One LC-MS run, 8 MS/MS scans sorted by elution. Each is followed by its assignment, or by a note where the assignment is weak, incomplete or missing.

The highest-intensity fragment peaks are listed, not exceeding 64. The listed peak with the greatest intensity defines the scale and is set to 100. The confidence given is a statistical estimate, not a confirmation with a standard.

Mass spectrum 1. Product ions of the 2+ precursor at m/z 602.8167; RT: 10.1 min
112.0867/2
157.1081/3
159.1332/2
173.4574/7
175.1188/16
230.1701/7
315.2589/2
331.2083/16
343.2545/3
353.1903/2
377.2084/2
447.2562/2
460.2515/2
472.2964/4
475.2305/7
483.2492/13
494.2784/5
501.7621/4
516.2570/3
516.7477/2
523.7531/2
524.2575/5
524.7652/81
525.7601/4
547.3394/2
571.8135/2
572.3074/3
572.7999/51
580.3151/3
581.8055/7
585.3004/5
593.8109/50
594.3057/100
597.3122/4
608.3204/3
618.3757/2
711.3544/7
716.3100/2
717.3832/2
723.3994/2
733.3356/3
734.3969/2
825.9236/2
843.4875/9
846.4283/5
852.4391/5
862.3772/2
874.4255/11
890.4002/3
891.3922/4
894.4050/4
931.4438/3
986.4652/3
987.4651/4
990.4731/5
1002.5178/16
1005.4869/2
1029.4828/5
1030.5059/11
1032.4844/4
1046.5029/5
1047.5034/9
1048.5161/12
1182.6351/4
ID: [TMT6plex]-IENHEGVR and a sodium ion in place of a proton (+21.982 Da), position not fixed by the fragments (prob. 0.90)
Observed mass: 1203.619 Da
Peak assignments: y1 (175.1188) | y3 (331.2083) | y4 (460.2515) | y5 (597.3122) | y6 (711.3544) | y7 (862.3772) | b1 (343.2545) | b2 (494.2784) | b3 (608.3204) | b5 (874.4255) | b6 (931.4438) | b7 (1030.5059) | y1-H2O (157.1081) | a1 (315.2589) | a5 (846.4283) | a7 (1002.5178) | precursor-H2O(2+) (593.8109) | precursor-NH3(2+) (594.3057) | R-NH3 immonium (112.0867) | tag ion (230.1701)

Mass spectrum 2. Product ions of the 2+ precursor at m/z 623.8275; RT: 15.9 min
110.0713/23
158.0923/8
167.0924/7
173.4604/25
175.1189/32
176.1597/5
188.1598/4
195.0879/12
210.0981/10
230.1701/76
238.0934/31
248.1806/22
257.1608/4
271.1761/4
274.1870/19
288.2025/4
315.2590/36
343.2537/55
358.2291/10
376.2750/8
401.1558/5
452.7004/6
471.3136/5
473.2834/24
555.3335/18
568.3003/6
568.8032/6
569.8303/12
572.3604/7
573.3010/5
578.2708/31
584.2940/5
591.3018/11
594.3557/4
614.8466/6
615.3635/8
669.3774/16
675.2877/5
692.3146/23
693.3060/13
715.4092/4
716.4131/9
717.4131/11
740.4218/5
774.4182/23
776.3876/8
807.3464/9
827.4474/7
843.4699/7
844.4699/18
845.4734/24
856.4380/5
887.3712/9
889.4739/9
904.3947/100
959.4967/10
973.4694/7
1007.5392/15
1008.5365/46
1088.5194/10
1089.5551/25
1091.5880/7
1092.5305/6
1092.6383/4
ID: [TMT6plex]-IPN[Deamidated]NC[Carbamidomethyl]SGVR (prob. 0.98)
Elemental formula: C48[13C]4H88N15[15N]O17S
Calculated monoisotopic mass: 1245.6339 Da
Observed mass: 1245.640 Da
Residues whose order the peaks leave open: C5-G7
Peak assignments: y1 (175.1189) | y2 (274.1870) | y5 (578.2708) | y6 (692.3146) | y7 (807.3464) | y8 (904.3947) | y8(2+) (452.7004) | b1 (343.2537) | b3 (555.3335) | b4 (669.3774) | b7 (973.4694) | y1-NH3 (158.0923) | y2-NH3 (257.1608) | y6-NH3 (675.2877) | y8-NH3 (887.3712) | a1 (315.2590) | tag ion (230.1701)

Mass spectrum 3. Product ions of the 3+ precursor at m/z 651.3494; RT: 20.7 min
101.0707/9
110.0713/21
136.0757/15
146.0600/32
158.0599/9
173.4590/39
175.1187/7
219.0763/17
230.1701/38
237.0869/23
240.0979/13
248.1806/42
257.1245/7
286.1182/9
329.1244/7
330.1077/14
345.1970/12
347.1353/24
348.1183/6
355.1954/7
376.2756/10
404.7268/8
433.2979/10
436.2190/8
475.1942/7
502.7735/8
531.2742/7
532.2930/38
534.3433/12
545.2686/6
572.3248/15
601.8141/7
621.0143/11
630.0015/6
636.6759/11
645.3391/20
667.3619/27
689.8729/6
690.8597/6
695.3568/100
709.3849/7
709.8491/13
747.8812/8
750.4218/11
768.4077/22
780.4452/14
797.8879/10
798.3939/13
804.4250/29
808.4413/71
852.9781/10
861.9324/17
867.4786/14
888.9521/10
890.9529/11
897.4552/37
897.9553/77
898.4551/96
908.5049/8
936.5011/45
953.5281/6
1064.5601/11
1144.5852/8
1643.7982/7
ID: no peptide assigned
Observed mass: 1951.026 Da

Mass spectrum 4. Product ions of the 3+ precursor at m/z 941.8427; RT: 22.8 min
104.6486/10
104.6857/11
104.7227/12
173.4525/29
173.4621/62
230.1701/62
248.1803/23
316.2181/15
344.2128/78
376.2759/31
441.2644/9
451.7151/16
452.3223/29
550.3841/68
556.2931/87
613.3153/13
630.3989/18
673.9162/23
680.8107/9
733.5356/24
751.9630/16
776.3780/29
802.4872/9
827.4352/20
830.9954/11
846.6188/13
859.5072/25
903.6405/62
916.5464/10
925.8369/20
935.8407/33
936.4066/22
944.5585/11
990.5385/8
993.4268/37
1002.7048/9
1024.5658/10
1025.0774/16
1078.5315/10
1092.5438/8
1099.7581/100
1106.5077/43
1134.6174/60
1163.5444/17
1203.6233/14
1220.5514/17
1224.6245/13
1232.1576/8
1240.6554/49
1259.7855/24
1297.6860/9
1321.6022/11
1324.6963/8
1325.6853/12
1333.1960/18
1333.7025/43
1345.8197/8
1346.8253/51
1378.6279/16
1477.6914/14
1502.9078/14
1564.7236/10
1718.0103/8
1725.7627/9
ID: [TMT6plex]-NPN[Deamidated]GYC[Carbamidomethyl]GLGGTGVSC[Carbamidomethyl]PVGIK[TMT6plex]K[TMT6plex] (prob. 0.99)
Elemental formula: C114[13C]12H206N29[15N]3O36S2
Calculated monoisotopic mass: 2822.5028 Da
Observed mass: 2822.506 Da
Residues whose order the peaks leave open: none
Peak assignments: y1 (376.2759) | y2 (733.5356) | y3 (846.6188) | y4 (903.6405) | y4(2+) (452.3223) | y5 (1002.7048) | y6 (1099.7581) | y6(2+) (550.3841) | y7 (1259.7855) | y7(2+) (630.3989) | y8 (1346.8253) | y8(2+) (673.9162) | y10 (1502.9078) | y10(2+) (751.9630) | y11(2+) (802.4872) | y12(2+) (830.9954) | y13 (1718.0103) | y13(2+) (859.5072) | y15(2+) (944.5585) | y16(2+) (1024.5658) | y18(2+) (1134.6174) | y20(2+) (1240.6554) | y20(3+) (827.4352) | b1 (344.2128) | b2 (441.2644) | b3 (556.2931) | b4 (613.3153) | b5 (776.3780) | b6 (936.4066) | b7 (993.4268) | b8 (1106.5077) | b9 (1163.5444) | b10 (1220.5514) | b11 (1321.6022) | b12 (1378.6279) | b13 (1477.6914) | b14 (1564.7236) | b20(2+) (1224.6245) | y20-NH3(2+) (1232.1576) | a1 (316.2181) | precursor-H2O(3+) (935.8407) | tag ion (230.1701)

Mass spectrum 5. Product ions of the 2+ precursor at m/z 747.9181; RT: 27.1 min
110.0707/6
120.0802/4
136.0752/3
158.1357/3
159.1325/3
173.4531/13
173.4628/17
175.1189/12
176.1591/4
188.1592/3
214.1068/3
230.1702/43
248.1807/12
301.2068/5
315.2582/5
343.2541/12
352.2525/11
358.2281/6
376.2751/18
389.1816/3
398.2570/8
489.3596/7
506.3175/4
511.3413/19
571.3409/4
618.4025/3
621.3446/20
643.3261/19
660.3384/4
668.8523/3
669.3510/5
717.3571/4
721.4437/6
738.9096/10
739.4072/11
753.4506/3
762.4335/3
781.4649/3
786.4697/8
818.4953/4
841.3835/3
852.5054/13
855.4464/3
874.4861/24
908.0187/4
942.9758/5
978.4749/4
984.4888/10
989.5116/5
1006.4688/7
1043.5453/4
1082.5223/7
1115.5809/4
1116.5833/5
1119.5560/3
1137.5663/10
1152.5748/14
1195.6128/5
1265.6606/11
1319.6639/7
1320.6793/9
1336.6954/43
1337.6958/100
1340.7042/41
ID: [TMT6plex]-LYDAYELK[TMT6plex] with a sodium ion in place of a proton (+21.982 Da); the site is not settled (prob. 0.90)
Observed mass: 1493.822 Da
Peak assignments: y1 (376.2751) | y2 (489.3596) | y3 (618.4025) | y4 (781.4649) | y5 (852.5054) | y6 (989.5116) | y7 (1152.5748) | b1 (343.2541) | b2 (506.3175) | b3 (643.3261) | b6 (1006.4688) | b7 (1119.5560) | a1 (315.2582) | a6 (978.4749) | precursor-H2O(2+) (738.9096) | precursor-NH3(2+) (739.4072) | Y immonium (136.0752) | tag ion (230.1702)

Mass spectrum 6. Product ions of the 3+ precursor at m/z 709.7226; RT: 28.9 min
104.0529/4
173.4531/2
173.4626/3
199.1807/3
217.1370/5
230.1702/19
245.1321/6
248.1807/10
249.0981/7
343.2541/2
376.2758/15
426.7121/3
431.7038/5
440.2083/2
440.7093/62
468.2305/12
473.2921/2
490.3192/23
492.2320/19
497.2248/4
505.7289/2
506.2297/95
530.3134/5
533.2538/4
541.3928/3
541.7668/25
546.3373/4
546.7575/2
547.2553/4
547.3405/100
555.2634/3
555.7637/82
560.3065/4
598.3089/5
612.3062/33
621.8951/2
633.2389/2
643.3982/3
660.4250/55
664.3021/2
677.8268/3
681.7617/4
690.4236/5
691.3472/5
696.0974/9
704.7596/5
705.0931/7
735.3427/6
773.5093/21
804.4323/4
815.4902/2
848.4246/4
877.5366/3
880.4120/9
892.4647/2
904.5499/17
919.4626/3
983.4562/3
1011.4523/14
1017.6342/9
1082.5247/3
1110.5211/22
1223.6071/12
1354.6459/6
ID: [TMT6plex]-Q[Ammonia-loss]HSNSNMVIMLIGNK[TMT6plex] (prob. 0.35); [TMT6plex]-QHSN[Ammonia-loss]SNMVIMLIGNK[TMT6plex] (prob. 0.20); [TMT6plex]-QHSNSN[Ammonia-loss]MVIMLIGNK[TMT6plex] (prob. 0.20)
Observed mass: 2126.146 Da
Peak assignments for the leading candidate: y1 (376.2758) | y2 (490.3192) | y3 (547.3405) | y4 (660.4250) | y5 (773.5093) | y6 (904.5499) | y7 (1017.6342) | b6 (880.4120) | b6(2+) (440.7093) | b7 (1011.4523) | b7(2+) (506.2297) | b8 (1110.5211) | b8(2+) (555.7637) | b9 (1223.6071) | b9(2+) (612.3062) | b10 (1354.6459) | b10(2+) (677.8268) | y2-NH3 (473.2921) | y3-NH3 (530.3134) | y4-NH3 (643.3982) | b6-H2O(2+) (431.7038) | b7-H2O(2+) (497.2248) | b8-H2O(2+) (546.7575) | b8-NH3(2+) (547.2553) | a7 (983.4562) | a8 (1082.5247) | internal IM-CO (217.1370) | internal IM (245.1321) | M immonium (104.0529) | tag ion (230.1702)

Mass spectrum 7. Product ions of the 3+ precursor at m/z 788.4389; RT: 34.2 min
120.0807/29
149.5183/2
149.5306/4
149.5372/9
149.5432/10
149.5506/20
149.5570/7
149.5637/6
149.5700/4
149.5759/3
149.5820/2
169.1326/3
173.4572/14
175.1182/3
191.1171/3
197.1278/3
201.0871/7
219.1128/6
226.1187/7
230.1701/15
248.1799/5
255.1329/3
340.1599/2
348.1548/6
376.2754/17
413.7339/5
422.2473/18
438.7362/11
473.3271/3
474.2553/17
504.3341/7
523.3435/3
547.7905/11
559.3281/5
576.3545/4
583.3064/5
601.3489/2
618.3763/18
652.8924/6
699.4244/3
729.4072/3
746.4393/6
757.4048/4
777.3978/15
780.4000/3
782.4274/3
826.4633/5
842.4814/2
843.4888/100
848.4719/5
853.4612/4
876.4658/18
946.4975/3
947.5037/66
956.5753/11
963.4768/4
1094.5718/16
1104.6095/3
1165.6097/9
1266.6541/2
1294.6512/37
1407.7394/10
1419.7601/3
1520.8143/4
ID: [TMT6plex]-TIDW[Dioxidation]VAFAEIIPQNQK[TMT6plex] (prob. 0.90)
Elemental formula: C103[13C]8H173N23[15N]2O31
Calculated monoisotopic mass: 2362.2938 Da
Observed mass: 2362.295 Da
Residues whose order the peaks leave open: T1-D3
Peak assignments: y1 (376.2754) | y2 (504.3341) | y3 (618.3763) | y4 (746.4393) | y5 (843.4888) | y5(2+) (422.2473) | y6 (956.5753) | b3 (559.3281) | b4 (777.3978) | b5 (876.4658) | b6 (947.5037) | b7 (1094.5718) | b8 (1165.6097) | b9 (1294.6512) | b10 (1407.7394) | b11 (1520.8143) | y3-NH3 (601.3489) | y4-NH3 (729.4072) | y5-NH3 (826.4633) | y5-NH3(2+) (413.7339) | a5 (848.4719) | a9 (1266.6541) | precursor-H2O(3+) (782.4274) | internal AF-CO (191.1171) | internal AE (201.0871) | internal AF (219.1128) | internal PQ (226.1187) | internal PQN (340.1599) | internal FAE (348.1548) | F immonium (120.0807) | tag ion (230.1701)

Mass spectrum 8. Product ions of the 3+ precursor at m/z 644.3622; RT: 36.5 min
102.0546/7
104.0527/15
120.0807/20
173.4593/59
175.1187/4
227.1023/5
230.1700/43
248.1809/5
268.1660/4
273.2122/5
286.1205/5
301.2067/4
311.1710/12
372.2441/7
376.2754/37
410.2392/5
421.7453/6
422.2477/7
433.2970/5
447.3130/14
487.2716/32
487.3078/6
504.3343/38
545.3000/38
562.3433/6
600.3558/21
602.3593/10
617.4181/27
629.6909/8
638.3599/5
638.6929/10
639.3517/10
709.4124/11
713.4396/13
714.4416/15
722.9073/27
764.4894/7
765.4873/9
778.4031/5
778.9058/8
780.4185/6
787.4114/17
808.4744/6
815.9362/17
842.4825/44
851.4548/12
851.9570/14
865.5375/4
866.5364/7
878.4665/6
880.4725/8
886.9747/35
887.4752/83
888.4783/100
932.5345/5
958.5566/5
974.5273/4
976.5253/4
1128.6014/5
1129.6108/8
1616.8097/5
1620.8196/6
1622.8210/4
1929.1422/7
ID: no peptide assigned
Observed mass: 1930.065 Da

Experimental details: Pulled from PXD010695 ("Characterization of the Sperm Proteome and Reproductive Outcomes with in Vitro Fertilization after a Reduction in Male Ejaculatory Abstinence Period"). This one is from Homo sapiens. The sample: material: sperm from semen; clinical group: normal. Proteins were subjected to digestion with trypsin. Tandem mass spectra were obtained on Orbitrap Fusion by means of HCD fragmentation.